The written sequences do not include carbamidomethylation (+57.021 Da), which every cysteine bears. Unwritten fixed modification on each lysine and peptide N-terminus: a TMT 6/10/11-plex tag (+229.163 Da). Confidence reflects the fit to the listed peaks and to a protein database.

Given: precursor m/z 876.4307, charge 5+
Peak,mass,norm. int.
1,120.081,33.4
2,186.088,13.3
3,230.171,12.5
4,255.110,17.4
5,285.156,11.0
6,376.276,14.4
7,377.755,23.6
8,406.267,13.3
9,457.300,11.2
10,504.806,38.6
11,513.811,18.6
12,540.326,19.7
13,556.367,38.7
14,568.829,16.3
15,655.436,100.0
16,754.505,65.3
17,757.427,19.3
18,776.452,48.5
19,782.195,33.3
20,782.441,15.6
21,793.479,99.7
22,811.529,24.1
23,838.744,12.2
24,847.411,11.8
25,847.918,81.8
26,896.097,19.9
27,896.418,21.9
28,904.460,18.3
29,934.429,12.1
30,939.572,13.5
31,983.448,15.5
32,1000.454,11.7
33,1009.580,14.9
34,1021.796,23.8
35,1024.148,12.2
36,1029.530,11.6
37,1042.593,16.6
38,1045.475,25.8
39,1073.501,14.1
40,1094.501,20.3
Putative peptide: NLVVVGQSAFADFDGDGHM(+15.99)DHLLPGCEDKDCQK (99%)
Mass error: +2.2 ppm
Backbone bonds with an ion: 17 of 32
Source protein: T-cell immunomodulatory protein (Itfg1, Q8R4E1)
Species: Rattus norvegicus
Neutral mass: 4377.117 Da
Order not fixed by the main ion series: N1-L2, Q7-A9, G15-D16, G17-D20, H21-L22, P24-D28, K29-Q32
Explained peaks: Imm-F = 120.081, internal GQ = 186.088, intact tag = 230.171, internal VGQ = 285.156, y1 = 376.276, b2 = 457.300, b3 = 556.367, y5²⁺ = 568.829, b4 = 655.436, b5 = 754.505, b6 = 811.529, y17³⁺ = 838.744, y10²⁺ = 847.918, y19³⁺ = 896.097, y11²⁺ = 904.460, y20³⁺ = 934.429, y21³⁺ = 983.448, b8-NH3 = 1009.580, y22³⁺ = 1021.796, y13²⁺ = 1029.530, y23³⁺ = 1045.475, y24³⁺ = 1094.501

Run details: This sample is of Rattus norvegicus origin. Sample details: material: adenohypophysis; multiplexed conditions: negative control and GnRH (gonadorelin) treated. Enzymatic digestion was performed using trypsin. Mass spectrometer: Q Exactive HF. Fragmentation method: HCD.